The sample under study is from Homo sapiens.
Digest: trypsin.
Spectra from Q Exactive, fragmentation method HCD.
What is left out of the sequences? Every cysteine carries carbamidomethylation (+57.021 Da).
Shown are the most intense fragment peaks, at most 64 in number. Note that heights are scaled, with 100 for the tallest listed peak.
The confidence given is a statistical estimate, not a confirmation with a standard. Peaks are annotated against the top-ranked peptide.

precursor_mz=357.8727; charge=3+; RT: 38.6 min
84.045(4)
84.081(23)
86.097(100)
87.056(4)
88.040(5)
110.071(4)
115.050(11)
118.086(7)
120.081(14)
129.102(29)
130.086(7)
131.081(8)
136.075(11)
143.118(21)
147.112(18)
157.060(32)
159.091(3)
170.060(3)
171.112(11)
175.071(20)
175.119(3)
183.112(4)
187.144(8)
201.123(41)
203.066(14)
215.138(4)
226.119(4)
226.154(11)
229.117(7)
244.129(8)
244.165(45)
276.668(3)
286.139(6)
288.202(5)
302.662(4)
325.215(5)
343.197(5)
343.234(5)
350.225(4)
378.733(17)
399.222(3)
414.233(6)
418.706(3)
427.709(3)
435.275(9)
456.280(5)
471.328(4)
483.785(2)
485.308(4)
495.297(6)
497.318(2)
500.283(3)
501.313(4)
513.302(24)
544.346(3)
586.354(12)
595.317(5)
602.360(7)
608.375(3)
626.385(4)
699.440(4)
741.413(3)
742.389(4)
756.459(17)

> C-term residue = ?
Lysine, i.e. K.

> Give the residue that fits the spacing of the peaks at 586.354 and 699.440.
With a residue mass of 113.084, leucine or isoleucine (L/I) matches the gap of 113.086.

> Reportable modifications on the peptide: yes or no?
Negative.

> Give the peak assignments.
147.112 is y1 +K, 244.165 is y2 +P, 343.234 is y3 +V, 471.328 is y4 +K, 586.354 is y5 +D, 699.440 is y6 +L, 350.225 is y6++, 756.459 is y7 +G, 378.733 is y7++, 435.275 is y8++ +L, 203.066 is b2 +SD, 129.102 is y1-H2O, 130.086 is y1-NH3, 226.154 is y2-H2O, 483.785 is y9-H2O++, 175.071 is a2, 143.118 is int. LG-CO, 171.112 is int. LG, 201.123 is int. DL-CO, 229.117 is int. DL, 244.129 is int. DK, 286.139 is int. DLG, 343.197 is int. DKV, 399.222 is int. DLGL, 414.233 is int. GLDK, 456.280 is int. LDKV, 84.081 is Imm-K-NH3, 86.097 is Imm-L/I, 88.040 is Imm-D

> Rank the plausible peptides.
- SDLGLDKVPK (near certain)

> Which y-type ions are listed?
y1, y2, y3, y4, y5, y6, y7 and y8.